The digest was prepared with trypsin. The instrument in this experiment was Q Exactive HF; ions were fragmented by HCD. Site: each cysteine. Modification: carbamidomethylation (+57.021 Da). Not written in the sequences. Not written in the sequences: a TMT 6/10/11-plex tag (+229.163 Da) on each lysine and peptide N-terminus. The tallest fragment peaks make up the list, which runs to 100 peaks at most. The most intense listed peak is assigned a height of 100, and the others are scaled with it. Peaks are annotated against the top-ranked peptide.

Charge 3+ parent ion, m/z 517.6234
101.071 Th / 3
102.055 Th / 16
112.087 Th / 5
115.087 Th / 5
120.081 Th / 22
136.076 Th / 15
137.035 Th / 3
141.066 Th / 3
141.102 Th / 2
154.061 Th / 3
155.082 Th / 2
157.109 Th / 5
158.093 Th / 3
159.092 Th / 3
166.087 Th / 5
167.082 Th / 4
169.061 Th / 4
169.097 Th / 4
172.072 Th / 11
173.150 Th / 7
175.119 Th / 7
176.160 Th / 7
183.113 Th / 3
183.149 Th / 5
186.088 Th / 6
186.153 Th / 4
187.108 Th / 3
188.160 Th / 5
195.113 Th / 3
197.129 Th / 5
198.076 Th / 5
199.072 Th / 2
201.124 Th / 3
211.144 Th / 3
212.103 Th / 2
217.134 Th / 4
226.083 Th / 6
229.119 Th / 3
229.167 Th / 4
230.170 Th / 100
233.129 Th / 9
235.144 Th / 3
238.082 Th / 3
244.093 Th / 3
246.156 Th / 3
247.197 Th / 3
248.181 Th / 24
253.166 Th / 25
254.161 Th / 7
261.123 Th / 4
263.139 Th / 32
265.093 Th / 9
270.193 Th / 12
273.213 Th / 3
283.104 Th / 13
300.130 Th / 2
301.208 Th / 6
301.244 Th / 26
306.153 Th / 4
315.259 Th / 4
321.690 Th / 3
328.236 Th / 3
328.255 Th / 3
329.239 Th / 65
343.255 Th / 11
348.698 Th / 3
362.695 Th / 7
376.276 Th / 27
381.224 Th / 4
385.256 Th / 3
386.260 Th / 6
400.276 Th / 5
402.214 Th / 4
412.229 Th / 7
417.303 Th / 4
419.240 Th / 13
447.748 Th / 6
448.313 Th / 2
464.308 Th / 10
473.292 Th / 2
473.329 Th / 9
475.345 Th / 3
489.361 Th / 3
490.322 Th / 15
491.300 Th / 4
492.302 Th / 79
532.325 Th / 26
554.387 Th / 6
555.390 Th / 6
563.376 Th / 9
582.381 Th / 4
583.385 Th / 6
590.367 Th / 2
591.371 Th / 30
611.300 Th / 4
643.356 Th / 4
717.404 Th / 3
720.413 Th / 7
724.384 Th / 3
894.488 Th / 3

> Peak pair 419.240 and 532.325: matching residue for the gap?
The gap amounts to 113.085; the matching residue is leucine or isoleucine (L/I) at residue mass 113.084.

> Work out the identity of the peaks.
y1 = 166.087, y2 = 263.139, y3 = 419.240, y4 = 532.325, y6 = 717.404, b1 = 329.239, b2 = 492.302, b3 = 591.371, b4 = 720.413, y3-NH3 = 402.214, y5-NH3 = 643.356, a1 = 301.244, a2 = 464.308, a3 = 563.376, int. NGQ = 300.130, immonium Q = 101.071, immonium E = 102.055, immonium R-NH3 = 112.087, immonium F = 120.081, immonium Y = 136.076, whole tag = 230.170

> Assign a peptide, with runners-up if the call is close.
VYVENGQLRPF
Conf.: very high, 99%

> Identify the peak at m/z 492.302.
That peak, m/z 492.302, is b2: the first 2 residues (VY), charge 1+.